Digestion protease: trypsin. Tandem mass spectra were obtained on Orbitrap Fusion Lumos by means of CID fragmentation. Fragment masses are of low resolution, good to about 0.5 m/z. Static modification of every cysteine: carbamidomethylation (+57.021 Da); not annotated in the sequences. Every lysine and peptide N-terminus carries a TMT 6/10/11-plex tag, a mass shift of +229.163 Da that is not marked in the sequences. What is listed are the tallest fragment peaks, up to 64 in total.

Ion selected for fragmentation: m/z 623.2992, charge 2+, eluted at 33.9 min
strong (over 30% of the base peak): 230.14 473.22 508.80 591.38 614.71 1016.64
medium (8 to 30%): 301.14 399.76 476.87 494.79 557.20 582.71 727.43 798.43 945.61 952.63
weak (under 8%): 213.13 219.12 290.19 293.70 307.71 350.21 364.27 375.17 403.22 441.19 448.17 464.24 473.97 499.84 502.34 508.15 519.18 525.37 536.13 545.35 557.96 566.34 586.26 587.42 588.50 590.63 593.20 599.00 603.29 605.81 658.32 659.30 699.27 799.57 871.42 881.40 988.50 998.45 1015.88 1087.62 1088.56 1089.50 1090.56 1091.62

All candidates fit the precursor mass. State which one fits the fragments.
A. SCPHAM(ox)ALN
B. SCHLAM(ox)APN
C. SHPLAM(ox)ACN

Option: B; peptide: SCHLAM(ox)APN.

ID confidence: 0.99
Fragment matches:
y2-17: 213.13
y2: 230.14
y3: 301.14
b4^2+: 364.27
b5^2+: 399.76
y4: 448.17
b6^2+: 473.22
b7^2+: 508.80
y5: 519.18
b8^2+: 557.20
p-18^2+: 614.71
b4: 727.43
b5: 798.43
b5 isotope: 799.57
b6: 945.61
a7: 988.50
b7: 1016.64